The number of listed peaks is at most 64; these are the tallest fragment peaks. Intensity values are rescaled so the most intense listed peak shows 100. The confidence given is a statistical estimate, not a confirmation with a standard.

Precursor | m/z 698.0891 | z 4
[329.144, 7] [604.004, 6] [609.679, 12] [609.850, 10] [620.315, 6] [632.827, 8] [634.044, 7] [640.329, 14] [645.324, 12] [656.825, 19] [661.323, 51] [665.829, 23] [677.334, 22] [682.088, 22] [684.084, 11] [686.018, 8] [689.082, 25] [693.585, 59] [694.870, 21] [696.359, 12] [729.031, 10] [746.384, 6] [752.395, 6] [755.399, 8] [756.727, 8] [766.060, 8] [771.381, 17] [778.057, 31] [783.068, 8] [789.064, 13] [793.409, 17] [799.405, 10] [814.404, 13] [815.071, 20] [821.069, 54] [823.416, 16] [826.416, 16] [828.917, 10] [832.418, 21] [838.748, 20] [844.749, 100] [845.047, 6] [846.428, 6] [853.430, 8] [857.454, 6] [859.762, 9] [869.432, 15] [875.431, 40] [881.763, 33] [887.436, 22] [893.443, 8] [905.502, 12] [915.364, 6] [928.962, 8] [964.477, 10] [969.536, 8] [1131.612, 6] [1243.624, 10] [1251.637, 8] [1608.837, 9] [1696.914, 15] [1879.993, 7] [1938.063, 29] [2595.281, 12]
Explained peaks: 828.917 [y_14(2+)] | 893.443 [y_15(2+) +E] | 928.962 [y_16(2+) +A] | 964.477 [y_17(2+) +A] | 686.018 [y_18(3+) +K] | 729.031 [y_19(3+) +E] | 778.057 [y_20(3+) +F] | 821.069 [y_21(3+) +E] | 844.749 [y_22(3+) +A] | 887.436 [y_23(3+) +Q] | 665.829 [y_23(4+)] | 329.144 [b_3 +(+42.01)-SQA] | 832.418 [b_22(3+)] | 875.431 [b_23(3+) +E] | 755.399 [y_13-H2O(2+)] | 682.088 [p-CH4SO(4+)] | 693.585 [p-H2O(4+)]
Shortlist: {"(+42.01)-SQAEFEKAAEEVKHLKTKPADDEM(+15.99)": "98%"}
Formula: C119H189N31O44S
Calculated mass: 2788.3225 Da
Error: +1.7 ppm
Cleavages seen: 12 of 23
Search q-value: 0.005
Protein match: Acyl-CoA-binding protein (Cadr_000006694, A0A5N4E7I5)
Precursor neutral mass: 2788.327 Da

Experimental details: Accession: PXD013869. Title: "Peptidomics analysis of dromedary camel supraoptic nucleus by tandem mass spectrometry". Organism of origin: Camelus dromedarius. Experimental condition: run type: fraction series; material: supraoptic nucleus; setting: summer; extract: aqueous 2,5-dihydroxybenzoic acid extract, C18 HPLC fraction. The peptides were analyzed without enzymatic digestion. Instrument used: impact HD.